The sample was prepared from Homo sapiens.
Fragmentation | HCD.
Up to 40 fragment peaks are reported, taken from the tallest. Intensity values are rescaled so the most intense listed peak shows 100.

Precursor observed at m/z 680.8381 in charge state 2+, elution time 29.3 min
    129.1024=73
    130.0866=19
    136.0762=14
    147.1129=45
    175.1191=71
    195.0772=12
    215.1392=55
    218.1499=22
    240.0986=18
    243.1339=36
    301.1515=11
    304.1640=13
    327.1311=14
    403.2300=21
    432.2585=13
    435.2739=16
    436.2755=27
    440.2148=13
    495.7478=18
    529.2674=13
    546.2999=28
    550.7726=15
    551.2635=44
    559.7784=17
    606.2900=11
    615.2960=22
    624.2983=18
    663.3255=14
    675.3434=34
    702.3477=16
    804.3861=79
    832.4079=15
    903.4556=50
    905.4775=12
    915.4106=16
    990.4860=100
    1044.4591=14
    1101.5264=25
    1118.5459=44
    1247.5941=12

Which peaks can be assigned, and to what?
y_1 +R 175.1191 | y_2 +E 304.1640 | y_3 +K 432.2585 | y_4 +N 546.2999 | y_5 +E 675.3434 | y_6 +E 804.3861 | y_7 +V 903.4556 | y_8 +S 990.4860 | y_8++ 495.7478 | y_9 +Q 1118.5459 | y_9++ 559.7784 | y_10 +E 1247.5941 | y_10++ 624.2983 | b_2 +LE 243.1339 | b_9++ 529.2674 | y_9-NH3 1101.5264 | y_9-H2O++ 550.7726 | y_9-NH3++ 551.2635 | y_10-H2O++ 615.2960 | b_4-H2O 440.2148 | a_2 215.1392

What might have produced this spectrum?
* LEQSVEENKER, high

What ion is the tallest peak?
What appears at m/z 990.4860 is y_8, namely the last 8 residues (SVEENKER), charge 1+.

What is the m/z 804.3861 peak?
Peak m/z 804.3861 -> y_6: the last 6 residues (EENKER), charge 1+.

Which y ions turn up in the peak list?
y1, y2, y3, y4, y5, y6, y7, y8, y9 and y10.